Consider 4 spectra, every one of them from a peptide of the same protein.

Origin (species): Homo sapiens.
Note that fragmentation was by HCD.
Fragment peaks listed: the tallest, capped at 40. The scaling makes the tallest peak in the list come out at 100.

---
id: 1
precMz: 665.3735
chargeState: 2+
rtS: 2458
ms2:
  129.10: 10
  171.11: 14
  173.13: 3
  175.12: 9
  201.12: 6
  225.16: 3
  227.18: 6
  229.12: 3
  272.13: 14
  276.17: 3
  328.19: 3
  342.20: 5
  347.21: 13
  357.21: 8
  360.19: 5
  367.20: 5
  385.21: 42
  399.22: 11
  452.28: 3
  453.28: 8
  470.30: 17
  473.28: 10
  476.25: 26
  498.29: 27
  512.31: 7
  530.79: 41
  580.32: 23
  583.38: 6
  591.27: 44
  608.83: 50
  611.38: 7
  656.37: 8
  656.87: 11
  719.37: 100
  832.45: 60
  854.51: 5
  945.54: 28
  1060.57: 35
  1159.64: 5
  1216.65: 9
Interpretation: IGVDLIKDEATR 99%
Peak annotations: y1 at 175.12 | y2 at 276.17 | y3 at 347.21 | y4 at 476.25 | y5 at 591.27 | y6 at 719.37 | y6++ at 360.19 | y7 at 832.45 | y8 at 945.54 | y8++ at 473.28 | y9 at 1060.57 | y9++ at 530.79 | y10 at 1159.64 | y10++ at 580.32 | y11 at 1216.65 | y11++ at 608.83 | b2 at 171.11 | b4 at 385.21 | b5 at 498.29 | b6 at 611.38 | b8 at 854.51 | b4-H2O at 367.20 | a4 at 357.21 | a5 at 470.30 | a6 at 583.38 | p-H2O++ at 656.37 | p-NH3++ at 656.87 | int. DL-CO at 201.12 | int. LI at 227.18 | int. DL at 229.12 | int. GVD at 272.13 | int. VDL at 328.19 | int. DLI at 342.20

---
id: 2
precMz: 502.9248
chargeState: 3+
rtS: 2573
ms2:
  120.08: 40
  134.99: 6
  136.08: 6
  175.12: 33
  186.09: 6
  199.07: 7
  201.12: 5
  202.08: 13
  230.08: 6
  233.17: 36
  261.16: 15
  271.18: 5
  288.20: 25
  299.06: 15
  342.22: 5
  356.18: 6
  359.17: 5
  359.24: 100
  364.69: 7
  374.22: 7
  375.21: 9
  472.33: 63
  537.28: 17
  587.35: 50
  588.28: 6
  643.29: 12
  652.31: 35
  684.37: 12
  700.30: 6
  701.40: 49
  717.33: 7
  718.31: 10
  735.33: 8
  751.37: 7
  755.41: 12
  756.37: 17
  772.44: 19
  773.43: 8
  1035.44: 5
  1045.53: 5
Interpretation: FLNSGSEANDLALR 99%
Peak annotations: y1 at 175.12 | y2 at 288.20 | y3 at 359.24 | y4 at 472.33 | y5 at 587.35 | y6 at 701.40 | y7 at 772.44 | y10 at 1045.53 | b2 at 261.16 | b3 at 375.21 | b7 at 735.33 | b10 at 1035.44 | y2-NH3 at 271.18 | y3-NH3 at 342.22 | y6-NH3 at 684.37 | y7-NH3 at 755.41 | b6-H2O at 588.28 | b7-H2O at 717.33 | b7-NH3 at 718.31 | a2 at 233.17 | int. AN at 186.09 | int. NS at 202.08 | int. ND at 230.08 | imm(F) at 120.08

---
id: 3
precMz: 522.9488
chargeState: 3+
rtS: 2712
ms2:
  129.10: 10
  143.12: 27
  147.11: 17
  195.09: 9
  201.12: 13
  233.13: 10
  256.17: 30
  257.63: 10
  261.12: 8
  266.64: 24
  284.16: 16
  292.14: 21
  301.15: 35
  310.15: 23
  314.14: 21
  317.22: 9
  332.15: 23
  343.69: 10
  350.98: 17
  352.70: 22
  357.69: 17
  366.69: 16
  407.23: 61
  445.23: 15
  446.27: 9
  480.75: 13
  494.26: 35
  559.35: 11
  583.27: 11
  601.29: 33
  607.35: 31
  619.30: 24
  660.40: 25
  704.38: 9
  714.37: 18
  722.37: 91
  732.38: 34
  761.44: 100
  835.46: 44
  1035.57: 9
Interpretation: HGHLSSLIDISPYK 99%
Peak annotations: y1 at 147.11 | y3 at 407.23 | y4 at 494.26 | y5 at 607.35 | y6 at 722.37 | y7 at 835.46 | y9 at 1035.57 | b2 at 195.09 | b3 at 332.15 | b4 at 445.23 | b5++ at 266.64 | b6 at 619.30 | b6++ at 310.15 | b7 at 732.38 | b7++ at 366.69 | b9++ at 480.75 | y1-H2O at 129.10 | b3-H2O at 314.14 | b5-H2O++ at 257.63 | b6-H2O at 601.29 | b6-H2O++ at 301.15 | b7-H2O at 714.37 | b7-H2O++ at 357.69 | a7 at 704.38 | int. LS at 201.12 | int. PY-CO at 233.13 | int. PY at 261.12

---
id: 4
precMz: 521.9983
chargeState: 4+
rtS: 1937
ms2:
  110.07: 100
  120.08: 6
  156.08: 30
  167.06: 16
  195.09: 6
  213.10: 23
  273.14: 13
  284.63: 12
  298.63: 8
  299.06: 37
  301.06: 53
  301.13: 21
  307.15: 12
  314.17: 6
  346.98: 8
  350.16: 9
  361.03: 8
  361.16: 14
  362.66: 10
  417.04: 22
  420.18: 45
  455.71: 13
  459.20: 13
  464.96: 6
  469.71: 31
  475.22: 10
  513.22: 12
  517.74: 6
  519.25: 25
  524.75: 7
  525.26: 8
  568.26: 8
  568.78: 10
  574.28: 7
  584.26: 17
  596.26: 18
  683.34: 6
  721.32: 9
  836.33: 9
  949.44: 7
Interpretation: HYTGHQDVVVLDHAYHGH 99%
Peak annotations: y1 at 156.08 | y2 at 213.10 | y3 at 350.16 | y4 at 513.22 | y5 at 584.26 | y6 at 721.32 | y6++ at 361.16 | y8 at 949.44 | y8++ at 475.22 | y9++ at 524.75 | y10++ at 574.28 | b2 at 301.13 | b4 at 459.20 | b5 at 596.26 | b5++ at 298.63 | b6++ at 362.66 | b7++ at 420.18 | b8++ at 469.71 | b9++ at 519.25 | b10++ at 568.78 | y2-H2O at 195.09 | a2 at 273.14 | a5 at 568.26 | p-NH3++++ at 517.74 | int. DVV at 314.17 | imm(H) at 110.07

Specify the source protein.
5-phosphohydroxy-L-lysine phospho-lyase (PHYKPL, Q8IUZ5).

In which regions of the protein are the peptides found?
FLNSGSEANDLALR (109-122), HYTGHQDVVVLDHAYHGH (126-143), HGHLSSLIDISPYK (141-154), IGVDLIKDEATR (367-378).

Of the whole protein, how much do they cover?
Of the 450 residues in the protein, the peptides cover 55, or 12%.